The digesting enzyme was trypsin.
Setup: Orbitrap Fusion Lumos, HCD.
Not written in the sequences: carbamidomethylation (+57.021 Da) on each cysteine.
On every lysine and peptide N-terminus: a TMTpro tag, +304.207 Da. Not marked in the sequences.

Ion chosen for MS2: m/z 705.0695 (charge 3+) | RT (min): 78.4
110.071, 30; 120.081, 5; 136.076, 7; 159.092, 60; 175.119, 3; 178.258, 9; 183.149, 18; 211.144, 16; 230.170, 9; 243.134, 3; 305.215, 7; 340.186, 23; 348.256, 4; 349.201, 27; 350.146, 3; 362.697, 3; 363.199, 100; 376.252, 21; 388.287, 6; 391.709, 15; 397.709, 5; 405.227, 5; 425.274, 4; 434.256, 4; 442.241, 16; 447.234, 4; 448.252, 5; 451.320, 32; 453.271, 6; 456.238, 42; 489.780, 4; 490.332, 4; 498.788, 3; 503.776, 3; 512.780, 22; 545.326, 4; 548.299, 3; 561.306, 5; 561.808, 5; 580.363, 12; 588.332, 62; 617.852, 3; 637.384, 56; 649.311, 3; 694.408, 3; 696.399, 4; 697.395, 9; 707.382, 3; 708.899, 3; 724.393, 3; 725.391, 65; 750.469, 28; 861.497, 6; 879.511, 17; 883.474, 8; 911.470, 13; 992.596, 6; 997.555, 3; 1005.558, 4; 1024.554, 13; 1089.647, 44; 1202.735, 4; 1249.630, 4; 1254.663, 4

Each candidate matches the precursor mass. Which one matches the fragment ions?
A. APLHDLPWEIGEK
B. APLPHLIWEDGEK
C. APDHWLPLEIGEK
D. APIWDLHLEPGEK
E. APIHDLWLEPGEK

The answer is APDHWLPLEIGEK, option C.

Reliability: 99%
Marked peaks: 110.071 (immonium H), 159.092 (immonium W), 183.149 (int LP-CO), 211.144 (int LP), 243.134 (int LE), 305.215 (whole tag), 340.186 (int PLE), 348.256 (a1), 350.146 (int PDH), 363.199 (b4^2), 376.252 (b1), 447.234 (b5-H2O^2), 451.320 (y1), 453.271 (int LPLE), 456.238 (b5^2), 503.776 (b6-H2O^2), 512.780 (b6^2), 545.326 (y7^2), 561.306 (b7^2), 561.808 (b7^2 M+1), 580.363 (y2), 588.332 (b3), 617.852 (b8^2), 637.384 (y3), 649.311 (int PDHWL), 697.395 (a4), 707.382 (b4-H2O), 725.391 (b4), 750.469 (y4), 861.497 (y5-H2O), 879.511 (y5), 883.474 (a5), 911.470 (b5), 992.596 (y6), 1024.554 (b6), 1089.647 (y7), 1202.735 (y8)